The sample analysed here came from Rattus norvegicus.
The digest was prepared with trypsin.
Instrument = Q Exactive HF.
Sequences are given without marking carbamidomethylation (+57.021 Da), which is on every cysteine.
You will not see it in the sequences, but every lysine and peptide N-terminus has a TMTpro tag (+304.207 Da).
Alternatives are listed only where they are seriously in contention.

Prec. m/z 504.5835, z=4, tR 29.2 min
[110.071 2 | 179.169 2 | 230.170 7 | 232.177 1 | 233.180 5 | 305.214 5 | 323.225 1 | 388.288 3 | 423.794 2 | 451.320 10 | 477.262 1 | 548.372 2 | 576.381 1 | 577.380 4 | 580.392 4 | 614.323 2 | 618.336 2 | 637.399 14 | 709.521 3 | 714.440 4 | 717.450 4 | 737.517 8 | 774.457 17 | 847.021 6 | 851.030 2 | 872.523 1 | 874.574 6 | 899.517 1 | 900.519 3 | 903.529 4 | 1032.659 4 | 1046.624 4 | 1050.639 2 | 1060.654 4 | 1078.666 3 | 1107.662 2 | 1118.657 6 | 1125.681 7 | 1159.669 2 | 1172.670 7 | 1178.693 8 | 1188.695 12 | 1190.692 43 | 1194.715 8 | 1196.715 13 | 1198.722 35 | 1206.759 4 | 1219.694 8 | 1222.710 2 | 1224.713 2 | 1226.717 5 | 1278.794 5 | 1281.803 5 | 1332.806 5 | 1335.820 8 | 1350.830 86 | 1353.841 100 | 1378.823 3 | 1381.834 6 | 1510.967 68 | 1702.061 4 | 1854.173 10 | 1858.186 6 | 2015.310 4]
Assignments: y1 +K at 451.320; y2 +P at 548.372; y6 at 1278.794; b1 +K at 737.517; a1 at 709.521; parent at 2015.310; whole tag at 305.214
Hits:
* KNSPKPK - 90%
Elemental formula: C67[13C]28H163N15[15N]8O22 | Theoretical neutral mass: 2014.3045 Da | Mass error: +0.2 ppm | Backbone bonds with an ion: 3 of 6 | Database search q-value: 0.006 | Protein: Sodium channel protein type 11 subunit alpha (Scn11a, O88457) | Location: 848-854 | Taxon: Rattus norvegicus | Measured neutral mass: 2014.305 Da